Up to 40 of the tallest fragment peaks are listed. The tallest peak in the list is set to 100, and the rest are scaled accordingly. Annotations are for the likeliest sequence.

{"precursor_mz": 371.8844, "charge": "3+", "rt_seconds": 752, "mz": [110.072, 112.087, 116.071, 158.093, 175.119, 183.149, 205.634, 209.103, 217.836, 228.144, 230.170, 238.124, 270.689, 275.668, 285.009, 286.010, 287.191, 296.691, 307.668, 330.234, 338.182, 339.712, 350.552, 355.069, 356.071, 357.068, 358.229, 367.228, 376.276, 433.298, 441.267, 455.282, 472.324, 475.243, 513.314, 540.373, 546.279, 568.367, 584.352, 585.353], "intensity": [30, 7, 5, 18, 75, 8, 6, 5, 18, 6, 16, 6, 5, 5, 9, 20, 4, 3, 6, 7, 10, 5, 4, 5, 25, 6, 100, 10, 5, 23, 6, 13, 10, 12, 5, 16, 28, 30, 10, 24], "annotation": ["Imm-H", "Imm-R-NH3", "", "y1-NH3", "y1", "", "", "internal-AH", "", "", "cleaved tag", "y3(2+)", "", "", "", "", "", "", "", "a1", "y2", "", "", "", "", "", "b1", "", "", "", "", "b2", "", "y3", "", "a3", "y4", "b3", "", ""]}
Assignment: (+229.16)-QPIAHYR
Confidence: 99%
PTMs: a TMT 6/10/11-plex tag on the N-terminus
Formula: C48[13C]4H81N14[15N]O12
Calculated mass: 1112.6294 Da
Precursor error: +1.8 ppm
Cleavages seen: 6 of 6
Observed mass: 1112.631 Da
Order taken from the database: none

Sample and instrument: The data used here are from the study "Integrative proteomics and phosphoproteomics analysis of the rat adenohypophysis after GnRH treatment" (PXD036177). The sample was prepared from Rattus norvegicus. Experimental condition: material: adenohypophysis; multiplexed conditions: negative control and GnRH (gonadorelin) treated. For digestion, trypsin was used. The measurements used Q Exactive HF as the mass spectrometer and HCD for fragmentation.